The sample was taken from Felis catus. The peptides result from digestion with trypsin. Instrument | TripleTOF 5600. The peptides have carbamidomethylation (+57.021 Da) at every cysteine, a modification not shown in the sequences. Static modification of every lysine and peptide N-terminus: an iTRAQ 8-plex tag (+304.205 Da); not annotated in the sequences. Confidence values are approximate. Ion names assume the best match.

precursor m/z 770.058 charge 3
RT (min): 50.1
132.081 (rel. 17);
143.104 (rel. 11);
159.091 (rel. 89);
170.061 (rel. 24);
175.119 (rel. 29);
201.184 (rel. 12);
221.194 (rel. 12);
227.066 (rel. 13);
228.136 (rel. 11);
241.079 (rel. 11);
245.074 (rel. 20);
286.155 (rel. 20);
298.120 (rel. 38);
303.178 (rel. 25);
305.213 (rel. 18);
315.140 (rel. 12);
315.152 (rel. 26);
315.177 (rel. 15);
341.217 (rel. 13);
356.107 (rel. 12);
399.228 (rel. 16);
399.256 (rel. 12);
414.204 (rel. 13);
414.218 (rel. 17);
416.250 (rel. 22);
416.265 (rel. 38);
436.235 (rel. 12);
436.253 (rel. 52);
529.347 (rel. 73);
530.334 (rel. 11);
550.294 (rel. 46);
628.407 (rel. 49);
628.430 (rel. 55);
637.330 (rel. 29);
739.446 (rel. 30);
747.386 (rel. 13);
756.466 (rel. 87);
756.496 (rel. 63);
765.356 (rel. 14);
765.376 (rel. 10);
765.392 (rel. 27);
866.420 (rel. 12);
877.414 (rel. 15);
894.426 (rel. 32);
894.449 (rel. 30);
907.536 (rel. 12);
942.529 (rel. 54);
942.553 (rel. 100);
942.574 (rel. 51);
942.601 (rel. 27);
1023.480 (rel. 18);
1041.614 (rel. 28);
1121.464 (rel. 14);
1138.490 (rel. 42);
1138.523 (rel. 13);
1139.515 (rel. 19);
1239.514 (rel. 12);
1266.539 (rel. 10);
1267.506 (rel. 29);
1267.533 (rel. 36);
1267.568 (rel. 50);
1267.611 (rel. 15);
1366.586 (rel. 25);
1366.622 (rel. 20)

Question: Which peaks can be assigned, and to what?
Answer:
| m/z | ion |
|---|---|
| 159.091 | imm(W) |
| 175.119 | y1 |
| 228.136 | QV internal |
| 286.155 | y3-NH3 |
| 303.178 | y3 |
| 305.213 | intact tag |
| 341.217 | QVI internal |
| 399.228 | y4-NH3 |
| 416.265 | y4 |
| 436.253 | b1 |
| 529.347 | y5 |
| 550.294 | b2 |
| 628.407 | y6 |
| 637.330 | b3 |
| 739.446 | y7-NH3 |
| 747.386 | b4-H2O |
| 756.466 | y7 |
| 765.392 | b4 |
| 877.414 | b5-NH3 |
| 894.426 | b5 |
| 942.553 | y8 |
| 1023.480 | b6 |
| 1041.614 | y9 |
| 1121.464 | b7-NH3 |
| 1138.490 | b7 |
| 1267.533 | b8 |
| 1366.622 | b9 |

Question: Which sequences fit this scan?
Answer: MNSQEEDEVWQVIIGAR
P(correct): 0.99

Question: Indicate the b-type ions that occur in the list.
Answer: b1, b2, b3, b4, b5, b6, b7, b8 and b9.

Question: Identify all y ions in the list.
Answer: y1, y3, y4, y5, y6, y7, y8 and y9.

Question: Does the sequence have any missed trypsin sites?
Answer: Zero missed sites.

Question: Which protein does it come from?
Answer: Direct IAP-binding protein with low pI (DIABLO, A0ABI8AHJ3), residues 122 to 138.